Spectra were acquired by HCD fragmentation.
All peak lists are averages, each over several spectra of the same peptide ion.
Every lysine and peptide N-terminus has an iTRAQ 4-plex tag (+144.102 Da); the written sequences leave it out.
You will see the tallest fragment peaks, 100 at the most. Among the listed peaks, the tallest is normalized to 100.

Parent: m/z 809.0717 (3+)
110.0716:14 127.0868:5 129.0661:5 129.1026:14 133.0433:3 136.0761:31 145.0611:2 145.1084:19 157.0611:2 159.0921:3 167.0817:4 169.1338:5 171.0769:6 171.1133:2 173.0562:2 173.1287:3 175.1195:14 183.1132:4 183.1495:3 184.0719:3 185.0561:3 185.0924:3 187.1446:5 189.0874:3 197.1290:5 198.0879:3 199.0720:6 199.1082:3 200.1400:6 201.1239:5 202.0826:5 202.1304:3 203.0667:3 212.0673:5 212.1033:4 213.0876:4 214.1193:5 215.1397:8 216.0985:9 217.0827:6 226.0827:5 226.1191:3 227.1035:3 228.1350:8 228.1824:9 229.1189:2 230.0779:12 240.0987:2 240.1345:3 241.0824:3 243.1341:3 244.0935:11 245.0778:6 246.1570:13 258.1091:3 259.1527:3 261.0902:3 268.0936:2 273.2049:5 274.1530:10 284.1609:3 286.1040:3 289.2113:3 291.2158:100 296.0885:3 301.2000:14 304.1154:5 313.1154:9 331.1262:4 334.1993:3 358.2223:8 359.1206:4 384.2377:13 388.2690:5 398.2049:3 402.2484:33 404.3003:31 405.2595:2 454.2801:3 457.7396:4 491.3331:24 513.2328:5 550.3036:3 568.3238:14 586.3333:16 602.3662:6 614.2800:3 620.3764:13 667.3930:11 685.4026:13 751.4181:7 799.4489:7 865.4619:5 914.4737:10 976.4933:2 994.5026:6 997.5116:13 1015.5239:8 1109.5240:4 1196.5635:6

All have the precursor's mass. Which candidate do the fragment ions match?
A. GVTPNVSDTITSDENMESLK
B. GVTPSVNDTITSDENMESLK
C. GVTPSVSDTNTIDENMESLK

Result: B, GVTPSVNDTITSDENMESLK. A count of matched b and y ions gives 15 for A, 17 for B and 13 for C.

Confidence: very high
Fragment ions: 291.22: y1 | 404.30: y2 | 491.33: y3 | 620.38: y4 | 751.42: y5 | 865.46: y6 | 994.50: y7 | 1109.52: y8 | 1196.56: y9 | 202.13: b1 | 301.20: b2 | 402.25: b3 | 586.33: b5 | 685.40: b6 | 799.45: b7 | 914.47: b8 | 1015.52: b9 | 602.37: y4-H2O | 976.49: y7-H2O | 384.24: b3-H2O | 568.32: b5-H2O | 667.39: b6-H2O | 997.51: b9-H2O | 273.20: a2 | 167.08: internal PS-H2O | 171.08: internal TS-H2O | 171.11: internal TP-CO | 173.13: internal VT-CO | 183.11: internal VT-H2O | 185.06: internal SD-H2O | 185.09: internal PS | 187.14: internal TI-CO | 189.09: internal TS | 197.13: internal TI-H2O | 199.07: internal DT-H2O | 199.11: internal TP | 201.12: internal VT | 202.08: internal ND-CO | 203.07: internal SD | 214.12: internal VN | 215.14: internal TI | 216.10: internal EN-CO | 217.08: internal DT | 226.08: internal EN-H2O | 230.08: internal ND | 244.09: internal EN | 245.08: internal DE | 261.09: internal ME | 284.16: internal PSV | 286.10: internal TSD-H2O | 304.12: internal TSD | 313.12: internal NDT-H2O | 331.13: internal NDT | 359.12: internal DEN | 398.20: internal PSVN | 513.23: internal PSVND | 614.28: internal PSVNDT | 145.11: whole tag